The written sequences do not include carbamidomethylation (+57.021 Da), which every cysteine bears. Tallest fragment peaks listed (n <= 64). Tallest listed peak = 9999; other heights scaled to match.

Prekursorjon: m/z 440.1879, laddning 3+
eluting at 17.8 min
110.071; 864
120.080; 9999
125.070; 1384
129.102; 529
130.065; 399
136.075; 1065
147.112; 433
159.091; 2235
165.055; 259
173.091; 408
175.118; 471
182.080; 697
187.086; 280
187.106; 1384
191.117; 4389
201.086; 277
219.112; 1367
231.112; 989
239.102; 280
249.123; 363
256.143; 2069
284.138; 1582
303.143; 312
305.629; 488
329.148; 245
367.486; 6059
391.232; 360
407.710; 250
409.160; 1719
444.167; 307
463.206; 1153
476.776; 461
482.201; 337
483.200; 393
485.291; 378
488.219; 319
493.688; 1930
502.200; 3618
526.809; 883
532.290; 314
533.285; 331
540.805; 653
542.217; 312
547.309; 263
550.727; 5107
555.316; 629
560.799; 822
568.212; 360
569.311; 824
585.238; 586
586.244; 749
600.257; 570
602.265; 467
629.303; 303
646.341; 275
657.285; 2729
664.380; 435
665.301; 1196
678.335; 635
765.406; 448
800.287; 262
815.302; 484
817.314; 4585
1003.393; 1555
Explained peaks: 175.118: y1 +R, 463.206: y3 +CQ, 657.285: y5 +GH, 329.148: y5^2+, 817.314: y6 +C, 409.160: y6^2+, 1003.393: y7 +W, 502.200: y7^2+, 550.727: y8^2+ +P, 367.486: y8^3+, 586.244: y9^2+ +A, 219.112: b2 +FA, 800.287: y6-17, 493.688: y7-17^2+, 542.217: y8-17^2+, 191.117: a2, 256.143: int. PW-28, 284.138: int. PW, 444.167: int. PWC, 110.071: Imm-H, 120.080: Imm-F, 159.091: Imm-W
Candidate sequences:
1) FAPWCGHCQR (near certain, 99%)
Chemical formula: C57H79N19O14S2
Calculated mass: 1317.5495 Da
Bonds covered: 7 of 9
Stretches of unproven order: G6-H7, C8-Q9

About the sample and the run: Species: Homo sapiens. Recorded for this sample: material: colon biopsy tissue; clinical group: severe ulcerative colitis; treatment: none (no infliximab history). Digestion of the proteins employed trypsin. Peptides were fragmented with HCD and the spectra were recorded on Orbitrap Exploris 480.